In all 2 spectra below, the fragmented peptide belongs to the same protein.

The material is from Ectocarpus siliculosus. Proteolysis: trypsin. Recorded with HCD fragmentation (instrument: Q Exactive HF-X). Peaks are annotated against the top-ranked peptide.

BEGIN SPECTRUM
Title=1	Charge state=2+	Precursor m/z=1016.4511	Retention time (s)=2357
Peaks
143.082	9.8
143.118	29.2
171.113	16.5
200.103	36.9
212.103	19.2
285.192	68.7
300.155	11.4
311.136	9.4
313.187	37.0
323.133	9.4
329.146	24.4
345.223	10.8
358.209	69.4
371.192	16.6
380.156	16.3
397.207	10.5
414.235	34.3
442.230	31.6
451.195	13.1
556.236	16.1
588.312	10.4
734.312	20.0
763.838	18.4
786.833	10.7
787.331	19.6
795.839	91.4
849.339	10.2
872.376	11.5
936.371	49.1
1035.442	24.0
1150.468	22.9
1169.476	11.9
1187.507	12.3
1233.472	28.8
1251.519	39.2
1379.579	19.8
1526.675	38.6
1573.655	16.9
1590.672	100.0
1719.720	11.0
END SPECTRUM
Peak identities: 358.209 y3, 734.312 y6, 849.339 y7, 936.371 y8, 1035.442 y9, 1150.468 y10, 1251.519 y11, 1379.579 y13, 1590.672 y15, 795.839 y15++, 1719.720 y16, 143.082 b2, 200.103 b3, 313.187 b4, 442.230 b5, 872.376 y8-CH4SO, 1526.675 y15-CH4SO, 1573.655 y15-NH3, 763.838 y15-CH4SO++, 786.833 y15-H2O++, 787.331 y15-NH3++, 285.192 a4, 414.235 a5, 143.118 internal GI-CO, 171.113 internal GI, 212.103 internal PN, 300.155 internal GIE, 371.192 internal AGIE, 397.207 internal GIEP, 556.236 internal PNGATD
Likeliest peptide: AAGIEPNGATDVSDM[+15.9949]NDPNK (99%)

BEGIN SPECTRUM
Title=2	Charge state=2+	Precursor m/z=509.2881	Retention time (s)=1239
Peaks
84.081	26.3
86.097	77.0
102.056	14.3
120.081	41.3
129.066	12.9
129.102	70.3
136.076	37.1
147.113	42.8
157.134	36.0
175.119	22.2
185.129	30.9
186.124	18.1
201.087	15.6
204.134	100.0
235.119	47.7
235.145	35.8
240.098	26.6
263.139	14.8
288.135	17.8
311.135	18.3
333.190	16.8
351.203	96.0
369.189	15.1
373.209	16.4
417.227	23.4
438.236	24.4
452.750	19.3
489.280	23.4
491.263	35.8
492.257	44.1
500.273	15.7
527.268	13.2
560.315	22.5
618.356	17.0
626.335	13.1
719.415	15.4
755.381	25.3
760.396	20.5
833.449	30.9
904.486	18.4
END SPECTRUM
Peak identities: 147.113 y1, 618.356 y5, 833.449 y7, 417.227 y7++, 904.486 y8, 452.750 y8++, 185.129 b2, 129.102 y1-H2O, 351.203 y6-H2O++, 157.134 a2, 84.081 immonium K-NH3, 86.097 immonium L/I
Likeliest peptide: IANTSDRLK (99%)

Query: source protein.
K Homology domain-containing protein (Esi_0037_0044, D8LLL1).

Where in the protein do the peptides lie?
AAGIEPNGATDVSDMNDPNK (193-212), IANTSDRLK (456-464).

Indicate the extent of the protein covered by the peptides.
Covered: 29 of 762 residues = 4%.